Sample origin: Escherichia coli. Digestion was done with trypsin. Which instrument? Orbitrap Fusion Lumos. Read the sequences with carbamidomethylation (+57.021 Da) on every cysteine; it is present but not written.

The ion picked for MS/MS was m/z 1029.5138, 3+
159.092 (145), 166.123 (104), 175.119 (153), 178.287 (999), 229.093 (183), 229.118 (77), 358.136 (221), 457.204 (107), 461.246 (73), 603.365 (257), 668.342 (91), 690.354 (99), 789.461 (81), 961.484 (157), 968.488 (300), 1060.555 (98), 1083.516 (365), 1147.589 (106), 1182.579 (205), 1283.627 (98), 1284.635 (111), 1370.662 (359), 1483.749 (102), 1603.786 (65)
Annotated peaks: 159.092 is Imm-W, 175.119 is y1, 229.093 is b2, 229.118 is int EV, 358.136 is b3, 457.204 is b4, 603.365 is y5, 668.342 is int PLVGWD, 968.488 is y8, 1083.516 is y9, 1182.579 is y10, 1283.627 is y11, 1284.635 is y11 iso1, 1370.662 is y12, 1483.749 is y13, 1603.786 is b14
Sequence: NNEVIQTHPLVGWDISTVDSYDALMLR
Reliability: 90%
Modified residues: none
Mass error: +0.5 ppm
Intensity explained: 62%
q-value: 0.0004
Organism: Escherichia coli
Measured neutral mass: 3085.520 Da